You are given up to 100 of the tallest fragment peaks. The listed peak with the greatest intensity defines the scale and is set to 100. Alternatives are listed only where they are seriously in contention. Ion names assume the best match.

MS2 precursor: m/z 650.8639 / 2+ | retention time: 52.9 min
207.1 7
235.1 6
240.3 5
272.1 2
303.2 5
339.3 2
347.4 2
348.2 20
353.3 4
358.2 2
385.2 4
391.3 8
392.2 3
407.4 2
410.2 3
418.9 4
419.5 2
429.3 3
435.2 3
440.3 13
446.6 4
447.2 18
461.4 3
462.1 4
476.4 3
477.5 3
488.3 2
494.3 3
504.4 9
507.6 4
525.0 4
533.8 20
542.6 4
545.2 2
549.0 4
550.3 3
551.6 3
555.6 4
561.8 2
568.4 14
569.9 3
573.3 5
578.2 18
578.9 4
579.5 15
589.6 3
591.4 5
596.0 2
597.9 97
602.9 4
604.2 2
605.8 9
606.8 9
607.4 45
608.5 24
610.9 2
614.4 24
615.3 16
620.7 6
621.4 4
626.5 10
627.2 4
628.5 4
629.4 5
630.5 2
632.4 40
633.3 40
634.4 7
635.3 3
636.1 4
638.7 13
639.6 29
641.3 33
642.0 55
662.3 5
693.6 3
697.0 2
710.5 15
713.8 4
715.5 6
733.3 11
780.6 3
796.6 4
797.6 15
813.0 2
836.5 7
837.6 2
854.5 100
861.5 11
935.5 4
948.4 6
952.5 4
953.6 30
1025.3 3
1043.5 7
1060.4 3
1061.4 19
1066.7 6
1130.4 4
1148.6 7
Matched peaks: 240.3 y2 +SK(+6.02) | 353.3 y3 +L | 440.3 y4 +S | 568.4 y5 +Q | 639.6 y6 +A | 710.5 y7 +A | 797.6 y8 +S | 854.5 y9 +G | 953.6 y10 +V | 1066.7 y11 +L | 533.8 y11^2 | 607.4 y12^2 +F | 235.1 b2 +SF | 348.2 b3 +L | 447.2 b4 +V | 504.4 b5 +G | 591.4 b6 +S | 662.3 b7 +A | 733.3 b8 +A | 861.5 b9 +Q | 948.4 b10 +S | 1061.4 b11 +L | 1148.6 b12 +S | 836.5 y9-H2O | 935.5 y10-H2O | 429.3 b4-H2O | 573.3 b6-H2O | 715.5 b8-H2O | 1043.5 b11-H2O | 207.1 a2 | 642.0 precursor-H2O^2
Assignment: SFLVGSAAQSLSK(+6.02)
Conf.: very high, 99%
Modifications: a heavy SILAC label on K13
Monoisotopic mass: 1299.7130 Da
Precursor error: +0.2 ppm
Share of listed intensity explained: 49%
Backbone bonds with an ion: 12 of 12
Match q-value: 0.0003
Precursor neutral mass: 1299.713 Da

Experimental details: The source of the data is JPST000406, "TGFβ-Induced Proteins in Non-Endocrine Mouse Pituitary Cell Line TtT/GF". The sample was prepared from Mus musculus. The sample: strain: TtT/GF; material: cultured cells; silac mix: vehicle (light) and SB431542 TGFβ receptor I inhibitor (heavy); fraction: fraction 21. Cleaved with trypsin. The data come from LTQ Orbitrap. Low-resolution MS/MS; allow 0.5 m/z on fragment masses.